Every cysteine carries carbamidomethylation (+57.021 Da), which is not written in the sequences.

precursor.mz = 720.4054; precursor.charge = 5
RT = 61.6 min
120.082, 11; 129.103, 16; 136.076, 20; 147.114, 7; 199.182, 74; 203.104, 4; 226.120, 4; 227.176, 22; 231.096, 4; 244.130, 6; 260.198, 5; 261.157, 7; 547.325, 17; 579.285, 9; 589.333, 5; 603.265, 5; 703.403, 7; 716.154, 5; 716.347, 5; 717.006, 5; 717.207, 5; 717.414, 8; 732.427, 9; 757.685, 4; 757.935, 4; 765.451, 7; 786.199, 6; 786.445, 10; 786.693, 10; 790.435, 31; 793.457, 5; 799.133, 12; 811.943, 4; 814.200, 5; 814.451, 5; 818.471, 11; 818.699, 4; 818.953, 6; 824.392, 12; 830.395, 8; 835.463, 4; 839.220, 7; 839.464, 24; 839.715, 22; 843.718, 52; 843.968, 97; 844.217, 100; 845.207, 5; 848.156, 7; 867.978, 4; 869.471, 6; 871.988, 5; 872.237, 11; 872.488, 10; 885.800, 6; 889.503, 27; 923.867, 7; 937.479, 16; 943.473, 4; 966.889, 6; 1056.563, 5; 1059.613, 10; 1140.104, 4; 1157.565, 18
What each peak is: y1 at 147.114; y2 at 261.157; y5 at 589.333; y7 at 818.471; y9++ at 547.325; y18+++ at 732.427; y19+++ at 765.451; y20+++ at 799.133; y21+++ at 848.156; y24+++ at 923.867; y25+++ at 966.889; b2 at 227.176; b9 at 943.473; b10 at 1056.563; y1-H2O at 129.103; y2-NH3 at 244.130; a2 at 199.182; prec-NH3^5 at 717.006; Imm-F at 120.082; prec-NH3^5 isotope at 717.207; prec-NH3^5 2nd isotope at 717.414
Top hit: LITEDKEGGLFTVTLFRKVIEDFKTKAKENK (firm, 99%)
Formula: C164H269N41O49; Share of listed intensity explained: 29%; Bond coverage: 13 of 30; Source protein: V-type proton ATPase subunit C 2 (ATP6V1C2, Q8NEY4); Position in protein: 214-244; Organism: Homo sapiens

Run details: Derived from Homo sapiens. Proteolysis was carried out with trypsin. Fragmentation type: HCD.